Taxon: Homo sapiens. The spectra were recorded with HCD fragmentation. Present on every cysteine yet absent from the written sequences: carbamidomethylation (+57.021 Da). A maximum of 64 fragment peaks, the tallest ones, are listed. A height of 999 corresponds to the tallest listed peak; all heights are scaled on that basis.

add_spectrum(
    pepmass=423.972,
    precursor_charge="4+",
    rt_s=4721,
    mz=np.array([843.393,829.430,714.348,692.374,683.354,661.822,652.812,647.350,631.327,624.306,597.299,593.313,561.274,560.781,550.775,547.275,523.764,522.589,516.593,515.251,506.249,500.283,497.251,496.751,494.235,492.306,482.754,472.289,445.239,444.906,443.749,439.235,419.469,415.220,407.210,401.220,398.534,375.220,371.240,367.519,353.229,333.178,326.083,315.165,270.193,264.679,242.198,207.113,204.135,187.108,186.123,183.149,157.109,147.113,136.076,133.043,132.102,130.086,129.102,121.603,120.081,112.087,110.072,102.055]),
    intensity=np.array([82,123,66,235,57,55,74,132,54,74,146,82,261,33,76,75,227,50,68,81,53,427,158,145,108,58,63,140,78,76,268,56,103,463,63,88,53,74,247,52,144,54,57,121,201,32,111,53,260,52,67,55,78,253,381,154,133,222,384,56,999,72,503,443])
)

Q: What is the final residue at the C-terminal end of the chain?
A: Lysine (K)

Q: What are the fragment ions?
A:
120.081 → immonium F
110.072 → immonium H
102.055 → immonium E
500.283 → b4
129.102 → y1-H2O
443.749 → y7 2+
204.135 → y2
147.113 → y1
371.240 → b3
523.764 → y8 2+
130.086 → y1-NH3
270.193 → b2
497.251 → b11 3+
133.043 → immonium C(cam)
597.299 → y9 2+
353.229 → b3-H2O
472.289 → a4
647.350 → b5
315.165 → y3-H2O
242.198 → a2
419.469 → p-H2O 4+
515.251 → y8-NH3 2+
550.775 → b8 2+
624.306 → b9 2+
375.220 → y6 2+
652.812 → y10-H2O 2+
112.087 → immonium R-NH3
186.123 → b3 2+
661.822 → y10 2+
333.178 → y3
398.534 → y9 3+
187.108 → y2-NH3
367.519 → b8 3+

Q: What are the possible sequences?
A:
1. RITEFCHRFLEGK (0.99)

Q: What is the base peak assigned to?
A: mz=120.081; ion=immonium F; description=the immonium ion of phenylalanine

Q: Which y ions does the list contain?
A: y1, y2, y3, y6, y7, y8, y9 and y10.

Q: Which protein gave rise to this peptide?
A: Protein disulfide-isomerase (P4HB, P07237), residues 338 to 350.

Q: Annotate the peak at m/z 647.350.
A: The ion b5 gives the peak at m/z 647.350; it corresponds to the first 5 residues (RITEF), charge 1+.